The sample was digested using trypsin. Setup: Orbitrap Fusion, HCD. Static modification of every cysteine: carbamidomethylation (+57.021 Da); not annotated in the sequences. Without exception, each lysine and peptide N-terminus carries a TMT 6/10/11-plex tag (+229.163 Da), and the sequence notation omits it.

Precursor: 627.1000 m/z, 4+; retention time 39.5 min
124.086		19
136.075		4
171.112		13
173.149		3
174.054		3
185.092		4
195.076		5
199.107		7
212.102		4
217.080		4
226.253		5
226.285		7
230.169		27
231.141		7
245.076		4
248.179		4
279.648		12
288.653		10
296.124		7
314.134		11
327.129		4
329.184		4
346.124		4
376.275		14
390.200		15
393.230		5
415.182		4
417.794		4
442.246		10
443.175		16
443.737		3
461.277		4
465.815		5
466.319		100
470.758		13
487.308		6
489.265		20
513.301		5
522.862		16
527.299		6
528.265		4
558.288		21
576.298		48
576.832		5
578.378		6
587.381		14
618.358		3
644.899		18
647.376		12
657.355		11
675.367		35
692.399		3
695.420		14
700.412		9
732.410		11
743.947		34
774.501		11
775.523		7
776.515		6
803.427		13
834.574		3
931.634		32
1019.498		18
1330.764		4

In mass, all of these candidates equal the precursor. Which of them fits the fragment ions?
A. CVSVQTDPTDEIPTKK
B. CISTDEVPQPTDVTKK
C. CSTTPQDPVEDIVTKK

Option A. Number of matched b and y ions: 16 for A, 4 for B and 4 for C.

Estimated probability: 99%
Peak labels: {"int(PT-CO)": 171.11, "int(PT)": 199.11, "int(TD)": 217.08, "whole tag": 230.17, "int(DE)": 245.08, "int(TDP-H2O)": 296.12, "int(TDP)": 314.13, "int(VQT)": 329.18, "int(TDE)": 346.12, "y1": 376.28, "b1": 390.20, "int(TDPT)": 415.18, "y3++": 417.79, "int(PTDE)": 443.18, "a2": 461.28, "y4++": 466.32, "b2": 489.27, "y5++": 522.86, "b3-H2O": 558.29, "b3": 576.30, "y6-H2O++": 578.38, "y6++": 587.38, "y7++": 644.90, "a4": 647.38, "b4-H2O": 657.36, "b4": 675.37, "y8++": 695.42, "y9++": 743.95, "b5": 803.43, "y3": 834.57, "y4": 931.63, "b7": 1019.50}